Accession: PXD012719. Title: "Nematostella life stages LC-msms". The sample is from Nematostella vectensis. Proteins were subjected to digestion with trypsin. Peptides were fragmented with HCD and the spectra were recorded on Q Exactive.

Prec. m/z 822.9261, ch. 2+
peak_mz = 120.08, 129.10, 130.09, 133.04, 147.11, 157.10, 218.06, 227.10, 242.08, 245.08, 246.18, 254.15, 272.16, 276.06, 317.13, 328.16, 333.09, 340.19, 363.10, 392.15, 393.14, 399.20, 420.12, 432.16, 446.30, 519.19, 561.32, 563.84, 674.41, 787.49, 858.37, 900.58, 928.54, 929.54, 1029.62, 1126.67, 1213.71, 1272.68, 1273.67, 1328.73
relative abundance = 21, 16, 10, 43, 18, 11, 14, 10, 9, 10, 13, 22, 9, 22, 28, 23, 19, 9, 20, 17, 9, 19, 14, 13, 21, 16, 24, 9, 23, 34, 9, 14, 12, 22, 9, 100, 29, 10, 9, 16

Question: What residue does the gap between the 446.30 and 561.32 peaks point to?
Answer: The gap comes to 115.02. The residue that fits is aspartate (D), residue mass 115.03.

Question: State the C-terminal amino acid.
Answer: Lysine, K.

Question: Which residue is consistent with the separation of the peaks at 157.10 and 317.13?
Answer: The distance between the peaks is 160.03, which fits the residue mass of cysteine (C) with carbamidomethylation, 160.03.

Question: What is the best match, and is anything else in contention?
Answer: VGC[Carbamidomethyl]DSPEILIDSLVK, confident

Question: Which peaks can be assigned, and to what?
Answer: 129.10 a2+, 130.09 y1-NH3+, 133.04 immonium C(cam), 147.11 y1+, 157.10 b2+, 218.06 internal GC[Carbamidomethyl], 227.10 internal PE, 246.18 y2+, 276.06 internal C[Carbamidomethyl]D, 317.13 b3+, 333.09 internal GC[Carbamidomethyl]D, 340.19 internal PEI, 363.10 internal C[Carbamidomethyl]DS, 420.12 internal GC[Carbamidomethyl]DS, 432.16 b4+, 446.30 y4+, 519.19 b5+, 561.32 y5+, 563.84 y10++, 674.41 y6+, 787.49 y7+, 858.37 b8+, 900.58 y8+, 1029.62 y9+, 1126.67 y10+, 1213.71 y11+, 1328.73 y12+

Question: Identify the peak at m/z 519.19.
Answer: Ion: b5+. m/z: 519.19. Corresponds to the first 5 residues (VGCDS), charge 1+.

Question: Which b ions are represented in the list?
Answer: b2, b3, b4, b5 and b8.

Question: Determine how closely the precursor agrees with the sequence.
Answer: Calc. m/z 822.9293, error -3.9 ppm.